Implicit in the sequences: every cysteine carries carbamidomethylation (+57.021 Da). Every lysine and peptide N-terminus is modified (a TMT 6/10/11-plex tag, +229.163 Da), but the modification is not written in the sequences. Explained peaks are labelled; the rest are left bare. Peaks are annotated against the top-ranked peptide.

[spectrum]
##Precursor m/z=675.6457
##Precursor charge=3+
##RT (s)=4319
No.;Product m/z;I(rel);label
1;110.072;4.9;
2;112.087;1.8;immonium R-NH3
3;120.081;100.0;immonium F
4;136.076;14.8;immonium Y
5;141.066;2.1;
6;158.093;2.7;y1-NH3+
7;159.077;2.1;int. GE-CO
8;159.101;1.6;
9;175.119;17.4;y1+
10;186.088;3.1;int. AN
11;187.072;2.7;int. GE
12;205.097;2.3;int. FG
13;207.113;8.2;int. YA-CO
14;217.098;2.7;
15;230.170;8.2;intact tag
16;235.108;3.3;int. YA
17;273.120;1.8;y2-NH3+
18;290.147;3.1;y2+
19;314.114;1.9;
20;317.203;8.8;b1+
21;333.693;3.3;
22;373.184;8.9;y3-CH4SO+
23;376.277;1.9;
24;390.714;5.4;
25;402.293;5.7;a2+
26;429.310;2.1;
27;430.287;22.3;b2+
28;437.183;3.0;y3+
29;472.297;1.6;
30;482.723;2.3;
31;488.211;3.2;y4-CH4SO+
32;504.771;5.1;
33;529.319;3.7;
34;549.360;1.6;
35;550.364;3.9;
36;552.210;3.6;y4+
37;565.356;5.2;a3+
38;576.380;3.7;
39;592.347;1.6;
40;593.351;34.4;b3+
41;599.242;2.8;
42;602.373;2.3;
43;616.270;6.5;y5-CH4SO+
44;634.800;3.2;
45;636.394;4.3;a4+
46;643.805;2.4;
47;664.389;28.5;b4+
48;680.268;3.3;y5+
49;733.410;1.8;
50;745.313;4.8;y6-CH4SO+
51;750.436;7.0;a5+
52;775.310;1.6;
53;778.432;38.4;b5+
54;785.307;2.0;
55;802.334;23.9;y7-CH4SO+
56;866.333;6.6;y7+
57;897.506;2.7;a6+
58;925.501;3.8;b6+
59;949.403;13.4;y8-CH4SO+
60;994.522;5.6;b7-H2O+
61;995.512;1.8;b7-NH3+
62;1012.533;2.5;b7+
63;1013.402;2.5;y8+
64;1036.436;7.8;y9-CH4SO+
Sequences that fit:
  SIYANFSFGEQDM(ox)DR, probability 0.99
Mods: oxidation on M13
Elemental formula: C85[13C]4H130N21[15N]O30S
Calculated monoisotopic mass: 2023.9148 Da
Bonds covered: 13 of 14
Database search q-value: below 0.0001
Species: Drosophila melanogaster
Neutral mass: 2023.915 Da

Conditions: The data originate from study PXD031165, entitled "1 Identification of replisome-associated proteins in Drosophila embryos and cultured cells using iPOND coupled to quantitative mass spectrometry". Sample origin: Drosophila melanogaster. Experimental condition: extract: iPOND streptavidin pull-down of EdU-labelled nascent chromatin; multiplexed conditions: EdU pulse and thymidine chase replicates. Protease used: trypsin. The spectra were recorded with HCD fragmentation.